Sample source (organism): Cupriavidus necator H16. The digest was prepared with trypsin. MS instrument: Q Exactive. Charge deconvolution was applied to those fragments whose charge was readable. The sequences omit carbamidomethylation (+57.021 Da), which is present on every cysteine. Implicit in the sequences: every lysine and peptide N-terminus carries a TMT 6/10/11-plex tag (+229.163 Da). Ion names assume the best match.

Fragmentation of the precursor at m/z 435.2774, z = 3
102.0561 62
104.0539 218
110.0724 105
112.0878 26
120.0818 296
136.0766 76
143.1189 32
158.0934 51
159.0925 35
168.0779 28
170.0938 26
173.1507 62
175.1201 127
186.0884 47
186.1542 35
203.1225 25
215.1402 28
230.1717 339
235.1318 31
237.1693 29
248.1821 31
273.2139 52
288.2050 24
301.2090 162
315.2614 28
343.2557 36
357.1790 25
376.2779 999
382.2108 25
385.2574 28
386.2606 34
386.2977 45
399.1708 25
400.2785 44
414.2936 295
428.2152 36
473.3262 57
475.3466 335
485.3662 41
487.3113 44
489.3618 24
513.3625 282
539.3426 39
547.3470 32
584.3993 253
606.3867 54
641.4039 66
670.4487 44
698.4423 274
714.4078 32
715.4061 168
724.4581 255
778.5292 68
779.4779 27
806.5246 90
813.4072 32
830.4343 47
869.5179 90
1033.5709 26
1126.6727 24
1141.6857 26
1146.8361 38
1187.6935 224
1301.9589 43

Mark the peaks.
376.28 is y1 | 475.35 is y2 | 606.39 is y3 | 301.21 is b1 | 414.29 is b2 | 513.36 is b3 | 584.40 is b4 | 698.44 is b5 | 273.21 is a1 | 386.30 is a2 | 485.37 is a3 | 670.45 is a5 | 158.09 is int. AN-CO | 186.09 is int. AN | 104.05 is immonium M | 230.17 is tag ion

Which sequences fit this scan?
ALVANMVK
Reliability: very high
Other possibilities: nothing close

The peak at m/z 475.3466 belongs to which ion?
The identity of the m/z 475.3466 peak is y2: the last 2 residues (VK), charge 1+.

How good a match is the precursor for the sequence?
The calculated value is m/z 435.2773, and the resulting error is +0.3 ppm.

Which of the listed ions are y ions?
y1, y2 and y3.